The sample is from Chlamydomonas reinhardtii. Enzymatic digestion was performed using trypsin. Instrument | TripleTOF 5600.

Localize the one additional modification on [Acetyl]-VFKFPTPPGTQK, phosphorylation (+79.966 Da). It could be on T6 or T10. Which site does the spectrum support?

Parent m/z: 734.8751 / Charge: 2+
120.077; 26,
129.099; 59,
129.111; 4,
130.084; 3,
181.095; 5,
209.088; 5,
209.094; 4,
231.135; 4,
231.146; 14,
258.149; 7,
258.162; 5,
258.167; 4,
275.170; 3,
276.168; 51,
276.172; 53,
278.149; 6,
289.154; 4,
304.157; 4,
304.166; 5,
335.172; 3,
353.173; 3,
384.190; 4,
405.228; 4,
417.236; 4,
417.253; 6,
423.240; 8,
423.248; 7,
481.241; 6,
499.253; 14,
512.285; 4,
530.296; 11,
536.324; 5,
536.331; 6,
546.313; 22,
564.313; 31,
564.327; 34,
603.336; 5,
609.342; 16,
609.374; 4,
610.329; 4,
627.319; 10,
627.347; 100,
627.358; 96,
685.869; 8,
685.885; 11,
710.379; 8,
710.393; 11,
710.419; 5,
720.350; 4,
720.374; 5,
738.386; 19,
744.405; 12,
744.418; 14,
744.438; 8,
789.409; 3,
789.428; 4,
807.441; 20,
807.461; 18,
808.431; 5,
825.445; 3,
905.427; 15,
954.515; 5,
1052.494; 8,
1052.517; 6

The modification is located at T6, i.e. [Acetyl]-VFKFPT[Phospho]PPGTQK. Evidence: y5 at 530.296 and y6 at 627.347. Fits T6. Does not fit T10.

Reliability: 0.99
Identified fragments:
- 627.347: y6
- 564.313: b4
- 546.313: b4-H2O
- 807.441: y8-H3PO4
- 609.342: y6-H2O
- 905.427: y8
- 744.405: b6-H3PO4
- 530.296: y5
- 685.885: parent-H3PO4++
- 710.379: y7-H3PO4
- 1052.494: y9
- 423.240: internal-FKF
- 258.149: y2-NH3
- 417.253: b3
- 481.241: internal-PPGTQ
- 536.324: a4
- 954.515: y9-H3PO4
- 512.285: y5-H2O
- 384.190: internal-PGTQ
- 610.329: y6-NH3
- 289.154: b2
- 130.084: y1-NH3
- 275.170: y2